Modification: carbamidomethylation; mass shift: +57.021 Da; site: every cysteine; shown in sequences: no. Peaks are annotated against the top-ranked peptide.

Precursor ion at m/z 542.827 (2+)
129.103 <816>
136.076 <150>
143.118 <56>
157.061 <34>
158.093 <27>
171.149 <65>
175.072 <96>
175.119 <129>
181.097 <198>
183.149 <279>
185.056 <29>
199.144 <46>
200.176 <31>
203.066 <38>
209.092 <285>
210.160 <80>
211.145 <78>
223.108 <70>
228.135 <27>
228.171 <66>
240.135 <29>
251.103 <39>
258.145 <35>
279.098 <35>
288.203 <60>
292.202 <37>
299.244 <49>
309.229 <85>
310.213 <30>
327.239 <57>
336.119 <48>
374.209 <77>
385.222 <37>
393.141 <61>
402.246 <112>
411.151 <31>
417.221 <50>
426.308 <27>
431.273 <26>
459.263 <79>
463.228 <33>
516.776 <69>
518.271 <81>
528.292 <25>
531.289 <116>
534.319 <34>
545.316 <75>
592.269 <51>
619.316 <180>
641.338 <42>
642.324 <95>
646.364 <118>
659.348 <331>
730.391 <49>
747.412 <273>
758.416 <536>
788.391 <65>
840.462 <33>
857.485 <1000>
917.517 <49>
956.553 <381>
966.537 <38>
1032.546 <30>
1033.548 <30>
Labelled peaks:
mz,ion
175.12,y1 +R
288.20,y2 +L
402.25,y3 +N
531.29,y4 +E
659.35,y5 +Q
758.42,y6 +V
857.49,y7 +V
956.55,y8 +V
228.17,b2 +KV
327.24,b3 +V
426.31,b4 +V
158.09,y1-17
385.22,y3-17
641.34,y5-18
642.32,y5-17
840.46,y7-17
210.16,b2-18
211.15,b2-17
309.23,b3-18
310.21,b3-17
200.18,a2
299.24,a3
534.32,precursor-17(2+)
171.15,VV-28 internal
199.14,VV internal
228.14,VQ internal
Candidates, best first: {"KVVVQENLR": "99%"}
Modifications: none
Theoretical neutral mass: 1083.6400 Da
Organism: Homo sapiens

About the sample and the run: Organism: Homo sapiens. Ions fragmented via HCD.